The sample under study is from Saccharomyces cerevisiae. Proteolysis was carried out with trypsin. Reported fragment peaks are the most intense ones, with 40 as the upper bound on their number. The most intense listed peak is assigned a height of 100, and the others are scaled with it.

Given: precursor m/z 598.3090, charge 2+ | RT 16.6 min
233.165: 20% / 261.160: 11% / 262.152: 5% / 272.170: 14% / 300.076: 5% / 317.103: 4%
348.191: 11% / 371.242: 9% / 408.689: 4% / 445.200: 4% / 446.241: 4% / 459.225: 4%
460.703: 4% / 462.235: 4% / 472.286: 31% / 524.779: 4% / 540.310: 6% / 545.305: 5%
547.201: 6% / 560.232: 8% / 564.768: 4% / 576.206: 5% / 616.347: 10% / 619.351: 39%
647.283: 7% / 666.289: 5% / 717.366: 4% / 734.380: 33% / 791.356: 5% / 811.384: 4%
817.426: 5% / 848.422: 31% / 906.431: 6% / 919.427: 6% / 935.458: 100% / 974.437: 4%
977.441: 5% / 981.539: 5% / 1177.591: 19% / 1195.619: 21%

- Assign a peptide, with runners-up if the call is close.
  FISNDFTVPR
Match probability: 99%

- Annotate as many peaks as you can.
  a2	233.17
b2	261.16
y2	272.17
b3	348.19
y3	371.24
b4-17	445.20
y8-18^2	459.23
b4	462.24
y4	472.29
y9^2	524.78
b5-17	560.23
y5	619.35
y6-17	717.37
y6	734.38
y7	848.42
b8-18	906.43
y8	935.46

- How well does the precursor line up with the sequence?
  m/z (calc) = 598.3089; error = +0.1 ppm.

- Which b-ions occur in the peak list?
  b2, b3 and b4.

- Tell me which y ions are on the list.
  y2, y3, y4, y5, y6, y7, y8 and y9.